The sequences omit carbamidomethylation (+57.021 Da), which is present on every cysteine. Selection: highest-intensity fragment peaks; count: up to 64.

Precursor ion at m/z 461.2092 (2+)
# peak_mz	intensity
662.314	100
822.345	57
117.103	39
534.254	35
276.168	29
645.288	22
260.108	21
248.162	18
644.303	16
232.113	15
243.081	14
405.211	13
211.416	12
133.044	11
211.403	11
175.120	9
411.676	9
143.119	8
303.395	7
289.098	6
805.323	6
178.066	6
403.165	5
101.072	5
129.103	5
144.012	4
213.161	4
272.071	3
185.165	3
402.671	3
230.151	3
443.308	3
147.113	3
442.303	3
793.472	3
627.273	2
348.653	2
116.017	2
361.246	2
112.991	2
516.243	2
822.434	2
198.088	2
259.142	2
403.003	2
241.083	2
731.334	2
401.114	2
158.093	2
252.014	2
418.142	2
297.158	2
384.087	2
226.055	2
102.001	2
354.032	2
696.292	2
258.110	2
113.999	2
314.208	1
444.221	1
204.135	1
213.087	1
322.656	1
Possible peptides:
  VCQEETR [0.99]
Modifications: only the fixed ones
Elemental formula: C35H60N12O15S
Monoisotopic mass: 920.4022 Da
Precursor mass error: +1.8 ppm
Bond coverage: 6 of 6
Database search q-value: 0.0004
Measured neutral mass: 920.404 Da
Residues whose order the peaks leave open: none
What each peak is:
mz,ion
175.12,y1
276.17,y2
405.21,y3
534.25,y4
662.31,y5
822.35,y6
411.68,y6^2
260.11,b2
158.09,y1-NH3
259.14,y2-NH3
516.24,y4-H2O
644.30,y5-H2O
645.29,y5-NH3
322.66,y5-H2O^2
805.32,y6-NH3
402.67,y6-H2O^2
403.17,y6-NH3^2
232.11,a2
258.11,QE internal
289.10,CQ internal
418.14,CQE internal
101.07,imm Q
133.04,imm C(cam)

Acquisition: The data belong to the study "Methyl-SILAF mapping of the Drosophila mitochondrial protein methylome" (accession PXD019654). Sample: Drosophila melanogaster. Enzyme used for proteolysis: trypsin. The experiment used HCD for fragmentation.